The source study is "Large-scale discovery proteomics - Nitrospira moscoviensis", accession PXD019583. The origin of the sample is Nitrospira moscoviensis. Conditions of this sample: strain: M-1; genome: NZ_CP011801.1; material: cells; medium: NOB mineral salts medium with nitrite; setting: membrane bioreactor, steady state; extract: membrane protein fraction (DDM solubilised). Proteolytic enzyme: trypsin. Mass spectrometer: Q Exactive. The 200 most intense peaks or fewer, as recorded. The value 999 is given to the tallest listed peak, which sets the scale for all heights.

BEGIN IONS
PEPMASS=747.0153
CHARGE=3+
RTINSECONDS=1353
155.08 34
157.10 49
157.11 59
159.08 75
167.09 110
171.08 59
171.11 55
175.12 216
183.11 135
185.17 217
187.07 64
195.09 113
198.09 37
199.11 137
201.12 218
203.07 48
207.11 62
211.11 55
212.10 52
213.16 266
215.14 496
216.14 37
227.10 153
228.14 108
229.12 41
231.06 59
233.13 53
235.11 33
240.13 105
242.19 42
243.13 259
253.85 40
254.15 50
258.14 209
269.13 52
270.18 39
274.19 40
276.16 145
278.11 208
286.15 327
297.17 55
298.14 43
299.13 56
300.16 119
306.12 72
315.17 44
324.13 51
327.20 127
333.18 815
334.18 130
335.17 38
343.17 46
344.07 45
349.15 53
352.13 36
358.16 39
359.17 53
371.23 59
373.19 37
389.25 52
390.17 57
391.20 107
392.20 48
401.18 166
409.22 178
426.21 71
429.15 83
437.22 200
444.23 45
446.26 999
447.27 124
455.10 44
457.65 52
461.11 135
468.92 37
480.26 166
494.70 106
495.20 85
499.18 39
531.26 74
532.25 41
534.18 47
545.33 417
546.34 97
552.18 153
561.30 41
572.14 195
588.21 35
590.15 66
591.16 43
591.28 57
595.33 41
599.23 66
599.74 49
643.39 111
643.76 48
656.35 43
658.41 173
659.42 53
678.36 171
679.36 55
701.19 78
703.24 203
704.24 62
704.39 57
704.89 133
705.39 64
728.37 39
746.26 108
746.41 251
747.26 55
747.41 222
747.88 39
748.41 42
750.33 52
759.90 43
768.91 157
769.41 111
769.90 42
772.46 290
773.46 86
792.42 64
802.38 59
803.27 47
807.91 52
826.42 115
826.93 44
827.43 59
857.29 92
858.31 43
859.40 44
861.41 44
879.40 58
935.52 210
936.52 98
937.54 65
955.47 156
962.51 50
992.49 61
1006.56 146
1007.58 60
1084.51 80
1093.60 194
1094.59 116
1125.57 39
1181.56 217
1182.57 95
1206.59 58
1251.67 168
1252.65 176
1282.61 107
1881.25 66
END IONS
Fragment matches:
y2 +EK 276.16
y3 +G 333.18
y3^2 167.09
y4 +L 446.26
y5 +V 545.33
y6 +L 658.41
y7 +N 772.46
y8 +Y 935.52
y9 +A 1006.56
y10 +S 1093.60
y12 +GT 1251.67
y13^2 +R 704.39
y14^2 +E 768.91
y15^2 +D 826.42
b2 +IE 243.13
b3 +G 300.16
b4 +H 437.22
b5 +C(triox) 588.21
b6 +D 703.24
b6^2 352.13
b8^2 +ER 494.70
y2-H2O 258.14
y3-H2O 315.17
y14-H2O^2 759.90
b12-H2O^2 643.76
a2 215.14
a4 409.22
int(GT) 159.08
int(LG) 171.11
int(LV-CO) 185.17
int(EG) 187.07
int(GH) 195.09
int(AY-CO) 207.11
int(LV) 213.16
int(NL) 228.14
int(AY) 235.11
int(VLG) 270.18
int(YN) 278.11
int(ER) 286.15
int(EGH-H2O) 306.12
int(EGH) 324.13
int(NLV) 327.20
int(AYN) 349.15
int(YNL) 391.20
int(DER) 401.18
int(GHC(triox)D) 461.11
int(C(triox)DER) 552.18
a2 13C 216.14
y3 13C 334.18
y4 13C 447.27
b8^2 13C 495.20
y5 13C 546.34
y6 13C 659.42
b6 13C 704.24
y14^2 13C 769.41
y7 13C 773.46
y15^2 13C 826.93
y15^2 13C2 827.43
y8 13C 936.52
Proposed peptide: IEGHC(triox)DERGTSAYNLVLGEK
Probability correct: 90%
PTMs: trioxidation on C5
Formula: C92H147N27O36S
Theoretical neutral mass: 2238.0223 Da
Error: +0.8 ppm
Bonds covered: 16 of 19
Source protein: Peptidoglycan-associated protein (pal, A0A0K2GHI3)
Protein positions: 174-193
Protein's organism: Nitrospira moscoviensis